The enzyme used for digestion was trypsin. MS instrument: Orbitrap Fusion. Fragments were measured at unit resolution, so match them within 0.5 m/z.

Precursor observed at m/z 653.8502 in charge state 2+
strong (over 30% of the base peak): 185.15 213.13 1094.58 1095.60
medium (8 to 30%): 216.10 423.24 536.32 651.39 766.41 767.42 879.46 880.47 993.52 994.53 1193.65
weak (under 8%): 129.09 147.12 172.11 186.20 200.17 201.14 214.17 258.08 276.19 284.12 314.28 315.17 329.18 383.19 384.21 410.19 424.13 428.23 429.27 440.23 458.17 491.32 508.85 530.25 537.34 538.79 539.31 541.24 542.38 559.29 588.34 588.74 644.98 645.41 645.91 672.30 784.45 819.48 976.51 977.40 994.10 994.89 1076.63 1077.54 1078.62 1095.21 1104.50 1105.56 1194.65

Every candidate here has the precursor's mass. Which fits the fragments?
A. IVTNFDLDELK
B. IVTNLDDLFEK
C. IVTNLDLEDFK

B

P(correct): 99%
Peak identities: y9 1094.58; a2 185.15; b2 213.13; y6 766.41; y7 879.46; y8 993.52; y3 423.24; y5 651.39; y10 1193.65; y4 536.32; y6 13C 767.42; y7 13C 880.47; y2 276.19; y10 13C 1194.65; b3 314.28; y1 147.12; y9-NH3 1077.54; y8-NH3 976.51; b4 428.23; b5 541.24; p-H2O^2+ 644.98; y1-H2O 129.09; y2-H2O 258.08; y9-H2O 1076.63; y8-NH3 13C 977.40; y3 13C 424.13; y4 13C 537.34; b4-H2O 410.19; y9-NH3 13C 1078.62